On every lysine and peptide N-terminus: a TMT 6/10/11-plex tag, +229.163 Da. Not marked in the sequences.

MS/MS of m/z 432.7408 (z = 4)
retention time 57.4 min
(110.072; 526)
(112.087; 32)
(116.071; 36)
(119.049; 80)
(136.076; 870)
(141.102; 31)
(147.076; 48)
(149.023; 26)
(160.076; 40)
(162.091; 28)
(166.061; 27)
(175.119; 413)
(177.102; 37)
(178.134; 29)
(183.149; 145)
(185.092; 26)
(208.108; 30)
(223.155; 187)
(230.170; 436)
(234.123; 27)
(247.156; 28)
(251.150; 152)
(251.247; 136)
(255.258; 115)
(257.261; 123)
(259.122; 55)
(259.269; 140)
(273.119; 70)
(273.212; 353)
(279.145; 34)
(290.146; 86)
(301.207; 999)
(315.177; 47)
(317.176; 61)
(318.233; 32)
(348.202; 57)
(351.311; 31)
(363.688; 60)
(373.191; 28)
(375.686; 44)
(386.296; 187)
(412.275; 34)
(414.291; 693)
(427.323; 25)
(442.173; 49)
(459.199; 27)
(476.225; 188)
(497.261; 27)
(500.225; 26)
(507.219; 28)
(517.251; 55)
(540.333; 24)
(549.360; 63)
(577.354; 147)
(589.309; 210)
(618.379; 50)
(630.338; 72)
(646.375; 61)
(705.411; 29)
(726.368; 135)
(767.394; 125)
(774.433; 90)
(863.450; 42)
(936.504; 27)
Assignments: 175.12 y1 +R; 301.21 b1 +A; 414.29 b2 +I; 577.35 b3 +Y; 936.50 b8; 646.38 b4-18; 774.43 b6-18; 273.21 a1; 386.30 a2; 549.36 a3; 273.12 int. SAGG; 112.09 immonium R-17; 136.08 immonium Y; 230.17 tag ion
Likeliest peptide: AIYSAGGSEMKR, probability 90%
Modified residues: only the fixed ones | Precursor mass error: -5.8 ppm

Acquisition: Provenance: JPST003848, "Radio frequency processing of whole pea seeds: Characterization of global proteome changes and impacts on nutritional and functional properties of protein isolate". Sample from Lathyrus oleraceus subsp. oleraceus. Sample details: material: seed protein isolate. Protein digestion was performed with trypsin. Mass spectrometer used: Q Exactive.